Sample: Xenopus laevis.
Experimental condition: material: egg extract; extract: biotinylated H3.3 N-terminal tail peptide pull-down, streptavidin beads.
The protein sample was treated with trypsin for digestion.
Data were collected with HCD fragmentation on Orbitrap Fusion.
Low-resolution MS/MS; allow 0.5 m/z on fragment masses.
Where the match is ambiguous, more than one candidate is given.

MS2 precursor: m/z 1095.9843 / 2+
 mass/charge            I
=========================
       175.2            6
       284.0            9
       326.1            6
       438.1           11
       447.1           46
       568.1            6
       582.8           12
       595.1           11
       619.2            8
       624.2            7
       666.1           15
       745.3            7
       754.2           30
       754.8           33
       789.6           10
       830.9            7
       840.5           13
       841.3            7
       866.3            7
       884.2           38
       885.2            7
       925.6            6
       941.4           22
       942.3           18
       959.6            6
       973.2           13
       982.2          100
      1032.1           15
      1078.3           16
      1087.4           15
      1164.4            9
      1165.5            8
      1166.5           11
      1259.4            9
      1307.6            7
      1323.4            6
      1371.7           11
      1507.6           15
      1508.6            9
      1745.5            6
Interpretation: [Acetyl]-ADPADTAPSSASHGPPAGDGSQR
P(correct): 0.99
Modified residues: acetylation on the N-terminus
Calculated mass: 2189.9574 Da
Precursor mass error: -1.5 ppm
Matched intensity: 64%
Cleavages seen: 12 of 22
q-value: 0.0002
Protein: (E3-independent) E2 ubiquitin-conjugating enzyme (ube2o.S, A0A1L8EMX4)
Residues: 2-24
Organism: Xenopus laevis
Order not shown by the fragments: A1-D2, A4-D5, P8-S9, S10-S12, P15-A17, G18-D19, G20-Q22
Fragment matches: 982.2 -> y21++, 447.1 -> y4, 884.2 -> y9, 754.8 -> y16++, 941.4 -> y10, 1078.3 -> y11, 1507.6 -> y16, 666.1 -> b7-H2O, 840.5 -> y18++, 595.1 -> b6-H2O, 789.6 -> y17++, 1508.6 -> y16 iso1, 619.2 -> y6, 745.3 -> y16-H2O++, 885.2 -> y9 iso1, 1307.6 -> b14, 866.3 -> y9-H2O, 175.2 -> y1, 1323.4 -> y14, 326.1 -> b3